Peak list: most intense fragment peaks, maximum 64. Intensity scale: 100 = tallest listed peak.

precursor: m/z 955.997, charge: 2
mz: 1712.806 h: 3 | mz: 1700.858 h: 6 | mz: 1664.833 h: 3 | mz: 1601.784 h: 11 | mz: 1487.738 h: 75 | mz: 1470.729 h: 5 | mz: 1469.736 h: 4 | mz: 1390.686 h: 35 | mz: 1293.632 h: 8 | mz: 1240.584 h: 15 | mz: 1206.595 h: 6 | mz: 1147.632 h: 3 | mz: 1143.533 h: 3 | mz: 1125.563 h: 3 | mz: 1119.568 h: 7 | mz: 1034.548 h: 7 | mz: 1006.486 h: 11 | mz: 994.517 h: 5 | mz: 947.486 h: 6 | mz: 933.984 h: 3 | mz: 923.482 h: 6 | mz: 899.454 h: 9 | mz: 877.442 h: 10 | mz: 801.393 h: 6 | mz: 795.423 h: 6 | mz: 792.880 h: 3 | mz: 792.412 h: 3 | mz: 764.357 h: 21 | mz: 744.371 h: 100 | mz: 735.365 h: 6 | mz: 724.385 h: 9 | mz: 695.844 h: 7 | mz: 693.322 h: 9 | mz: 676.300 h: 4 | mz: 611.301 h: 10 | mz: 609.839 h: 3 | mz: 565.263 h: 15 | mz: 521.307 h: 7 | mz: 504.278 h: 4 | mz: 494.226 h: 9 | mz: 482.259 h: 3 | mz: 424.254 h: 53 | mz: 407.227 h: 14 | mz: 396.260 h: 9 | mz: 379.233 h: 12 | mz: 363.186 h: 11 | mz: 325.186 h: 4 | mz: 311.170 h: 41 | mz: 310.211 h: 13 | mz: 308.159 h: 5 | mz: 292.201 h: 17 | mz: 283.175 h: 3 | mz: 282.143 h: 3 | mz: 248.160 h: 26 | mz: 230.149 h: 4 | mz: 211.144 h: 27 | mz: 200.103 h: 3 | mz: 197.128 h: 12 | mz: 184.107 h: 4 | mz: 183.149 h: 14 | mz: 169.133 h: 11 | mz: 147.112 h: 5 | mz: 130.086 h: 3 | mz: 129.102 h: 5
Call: LPVNPPSSLEIAQAMDTK (prob. 99%)
Modifications: none | Explained intensity: 88% | Cleavages seen: 17 of 17 | Residues the ladder does not order: none
Annotated peaks: 147.11: y1, 248.16: y2, 363.19: y3, 494.23: y4, 565.26: y5, 693.32: y6, 764.36: y7, 877.44: y8, 1006.49: y9, 1119.57: y10, 1206.60: y11, 1293.63: y12, 1390.69: y13, 695.84: y13 2+, 1487.74: y14, 744.37: y14 2+, 1601.78: y15, 801.39: y15 2+, 1700.86: y16, 899.45: y17 2+, 211.14: b2, 310.21: b3, 424.25: b4, 521.31: b5, 1034.55: b10, 1147.63: b11, 129.10: y1-H2O, 130.09: y1-NH3, 230.15: y2-H2O, 676.30: y6-NH3, 1469.74: y14-H2O, 735.37: y14-H2O 2+, 792.88: y15-NH3 2+, 292.20: b3-H2O, 407.23: b4-NH3, 504.28: b5-NH3, 183.15: a2, 396.26: a4, 947.49: prec-NH3 2+, 169.13: internal PV-CO, 197.13: internal PV, 200.10: internal AQ, 282.14: internal PPS, 311.17: internal PVN, 482.26: internal PPSSL, 611.30: internal PPSSLE, 1470.73: y14-H2O isotope

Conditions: Source organism: Homo sapiens. Dissociation method: HCD.